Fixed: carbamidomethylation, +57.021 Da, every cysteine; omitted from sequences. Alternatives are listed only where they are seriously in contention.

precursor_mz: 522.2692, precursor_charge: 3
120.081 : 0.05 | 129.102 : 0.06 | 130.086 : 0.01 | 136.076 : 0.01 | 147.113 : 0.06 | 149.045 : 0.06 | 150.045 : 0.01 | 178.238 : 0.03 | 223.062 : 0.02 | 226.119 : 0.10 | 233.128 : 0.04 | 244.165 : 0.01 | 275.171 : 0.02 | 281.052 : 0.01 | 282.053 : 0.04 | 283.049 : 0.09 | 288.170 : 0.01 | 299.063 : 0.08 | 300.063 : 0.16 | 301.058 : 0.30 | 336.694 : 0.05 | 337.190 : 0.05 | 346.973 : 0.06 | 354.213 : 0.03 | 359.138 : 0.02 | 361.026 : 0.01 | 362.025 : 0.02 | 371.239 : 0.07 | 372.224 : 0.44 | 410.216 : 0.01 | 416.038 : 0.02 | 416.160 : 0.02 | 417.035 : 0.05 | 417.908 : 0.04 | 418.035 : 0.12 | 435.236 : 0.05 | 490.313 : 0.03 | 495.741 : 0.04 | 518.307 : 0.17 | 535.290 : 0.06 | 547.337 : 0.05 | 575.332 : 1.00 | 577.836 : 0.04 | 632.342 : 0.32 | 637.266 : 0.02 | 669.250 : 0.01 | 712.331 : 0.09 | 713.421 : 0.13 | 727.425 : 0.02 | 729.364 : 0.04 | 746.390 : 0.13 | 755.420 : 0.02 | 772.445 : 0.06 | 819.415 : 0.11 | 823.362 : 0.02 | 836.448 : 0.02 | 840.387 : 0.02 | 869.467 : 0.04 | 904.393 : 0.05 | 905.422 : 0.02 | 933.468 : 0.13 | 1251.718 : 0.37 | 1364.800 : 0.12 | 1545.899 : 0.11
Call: RTLFGPM(+15.99)NPYPQK (99%)
Elemental formula: C71H109N19O19S
Theoretical neutral mass: 1563.7868 Da
Precursor mass error: -0.6 ppm
Intensity explained: 57%
Cleavages seen: 10 of 12
Neutral mass: 1563.786 Da
Residues the ladder does not order: R1-L3
Assigned peaks: 120.08 -> imm F | 129.10 -> y1-18 | 130.09 -> y1-17 | 136.08 -> imm Y | 147.11 -> y1 | 226.12 -> PQ internal | 275.17 -> y2 | 288.17 -> b5^2 | 336.69 -> b6^2 | 354.21 -> b3-17 | 359.14 -> PM(+15.99)N internal | 371.24 -> b3 | 372.22 -> y3 | 410.22 -> b7^2 | 416.16 -> GPM(+15.99)N internal | 490.31 -> a4 | 495.74 -> y8^2 | 518.31 -> b4 | 535.29 -> y4 | 547.34 -> a5 | 575.33 -> b5 | 632.34 -> y5 | 729.36 -> y6-17 | 746.39 -> y6 | 755.42 -> b7-64 | 819.42 -> b7 | 869.47 -> b8-64 | 933.47 -> b8

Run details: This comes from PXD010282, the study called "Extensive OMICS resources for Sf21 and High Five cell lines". The study covers Spodoptera frugiperda and Trichoplusia ni. The sample: strain: High Five; material: cells; extract: tryptic peptides, high pH reversed-phase prefractionated; method: MaxQuant Andromeda peak list, HCD FTMS. Protein cleavage by trypsin. Fragments with a clear isotope pattern were recalculated as singly charged ions.